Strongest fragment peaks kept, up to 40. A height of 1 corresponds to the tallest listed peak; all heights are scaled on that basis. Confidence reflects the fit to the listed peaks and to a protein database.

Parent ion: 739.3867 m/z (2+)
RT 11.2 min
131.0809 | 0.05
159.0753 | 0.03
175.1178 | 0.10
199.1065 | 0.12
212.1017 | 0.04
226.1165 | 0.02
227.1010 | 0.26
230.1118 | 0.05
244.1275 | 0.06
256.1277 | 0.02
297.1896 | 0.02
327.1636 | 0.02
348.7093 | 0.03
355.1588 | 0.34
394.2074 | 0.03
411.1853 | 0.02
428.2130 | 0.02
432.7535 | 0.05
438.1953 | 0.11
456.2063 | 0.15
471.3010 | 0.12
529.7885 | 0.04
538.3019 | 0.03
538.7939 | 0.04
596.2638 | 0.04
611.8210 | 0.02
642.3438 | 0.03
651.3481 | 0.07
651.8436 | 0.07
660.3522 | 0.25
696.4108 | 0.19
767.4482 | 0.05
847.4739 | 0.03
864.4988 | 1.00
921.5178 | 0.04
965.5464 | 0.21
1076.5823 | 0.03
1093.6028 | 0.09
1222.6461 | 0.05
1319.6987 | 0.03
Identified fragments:
  175.1178 y1 +R
  471.3010 y4 +PAK
  696.4108 y6 +PQ
  767.4482 y7 +A
  864.4988 y8 +P
  432.7535 y8^2
  965.5464 y9 +T
  1093.6028 y10 +Q
  1222.6461 y11 +E
  611.8210 y11^2
  1319.6987 y12 +P
  660.3522 y12^2
  159.0753 b2 +SA
  256.1277 b3 +P
  847.4739 y8-NH3
  1076.5823 y10-NH3
  538.3019 y10-H2O^2
  538.7939 y10-NH3^2
  651.3481 y12-H2O^2
  651.8436 y12-NH3^2
  596.2638 b6-H2O
  131.0809 a2
  199.1065 internal TP
  212.1017 internal QT-H2O
  226.1165 internal PQ
  227.1010 internal PE
  230.1118 internal QT
  297.1896 internal PAK
  327.1636 internal QTP
  355.1588 internal PEQ
  394.2074 internal PAPQ
  456.2063 internal PEQT
Best match: SAPEQTPAPQPAKR
Probability correct: 0.99
Modified residues: none
Mass error: -6.5 ppm
Species: Nitrospira moscoviensis

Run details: In terms of species, the sample is from Nitrospira moscoviensis. The sample: run type: fraction series; strain: M-1; genome: NZ_CP011801.1; material: cells; medium: NOB mineral salts medium with nitrite; setting: membrane bioreactor, steady state; extract: soluble protein fraction, high pH reversed-phase fractionated; fraction: high pH fraction 2. The protease used was trypsin. Instrument: Q Exactive.